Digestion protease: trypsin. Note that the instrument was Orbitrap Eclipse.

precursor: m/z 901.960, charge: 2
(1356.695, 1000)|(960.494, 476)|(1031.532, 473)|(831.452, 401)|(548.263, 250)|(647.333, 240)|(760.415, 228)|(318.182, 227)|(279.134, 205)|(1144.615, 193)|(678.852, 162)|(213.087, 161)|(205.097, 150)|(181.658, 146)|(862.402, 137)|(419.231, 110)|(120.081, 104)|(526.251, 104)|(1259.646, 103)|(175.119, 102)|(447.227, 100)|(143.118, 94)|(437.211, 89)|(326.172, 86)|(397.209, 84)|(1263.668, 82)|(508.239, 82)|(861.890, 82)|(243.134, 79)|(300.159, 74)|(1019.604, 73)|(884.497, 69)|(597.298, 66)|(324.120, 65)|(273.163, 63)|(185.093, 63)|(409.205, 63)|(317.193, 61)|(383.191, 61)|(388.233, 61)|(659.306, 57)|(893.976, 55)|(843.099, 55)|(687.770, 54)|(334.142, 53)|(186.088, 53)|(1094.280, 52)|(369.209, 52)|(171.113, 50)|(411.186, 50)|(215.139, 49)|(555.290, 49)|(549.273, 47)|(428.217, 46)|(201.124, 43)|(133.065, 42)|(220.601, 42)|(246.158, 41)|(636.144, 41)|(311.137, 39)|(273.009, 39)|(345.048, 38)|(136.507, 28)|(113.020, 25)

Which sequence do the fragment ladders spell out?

The uncharged mass of the precursor at m/z 901.960 (2+) is 1801.905 Da.

y-ion series, C-terminus onward, starting at 19.018 (water plus a proton):
y1 175.119: +156.101 = R
y2 246.158: +71.039 = A
y3 317.193: +71.035 = A
y4 388.233: +71.040 = A
y5 548.263: +160.030 = C(+57.02)
y6 647.333: +99.070 = V
y7 760.415: +113.082 = L/I
y8 831.452: +71.037 = A
y9 960.494: +129.042 = E
y10 1031.532: +71.038 = A
y11 1144.615: +113.083 = L/I
y12 1259.646: +115.031 = D
y13 1356.695: +97.049 = P
Remainder from the last y ion to MH+: 446.22 = unidentified residues

Take a proton (1.007) as the start and read the b series from the N-terminus:
b2 205.097: +204.090 = a gap consistent with F + G
b3 318.182: +113.085 = L/I
b4 447.227: +129.045 = E
b6 659.306: +212.079 = a gap consistent with D + P

Together the steps give [204.090 Da]LEPDLAEALVC[Carbamidomethyl]AAAR, with each open stretch written as its mass. Leu and Ile weigh the same, so both are written L.

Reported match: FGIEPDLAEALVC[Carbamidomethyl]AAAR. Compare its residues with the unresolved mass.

204.090 = FG (calculated 204.090)
The whole peptide comes to 1801.903 Da, against 1801.905 measured.

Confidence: secure
Peak assignments: imm(F) (120.081); internal-GI-CO (143.118); internal-GI (171.113); y1 (175.119); internal-PD-CO (185.093); b2 (205.097); internal-PD (213.087); internal-IE-CO (215.139); internal-IE (243.134); y2 (246.158); y3 (317.193); b3 (318.182); internal-PDL (326.172); y4 (388.233); internal-GIEP (397.209); a4 (419.231); b4 (447.227); internal-PDLAE (526.251); y5 (548.263); y6 (647.333); b6 (659.306); y13(2+) (678.852); y7 (760.415); y8 (831.452); y9 (960.494); y10 (1031.532); y11 (1144.615); y12 (1259.646); y13 (1356.695)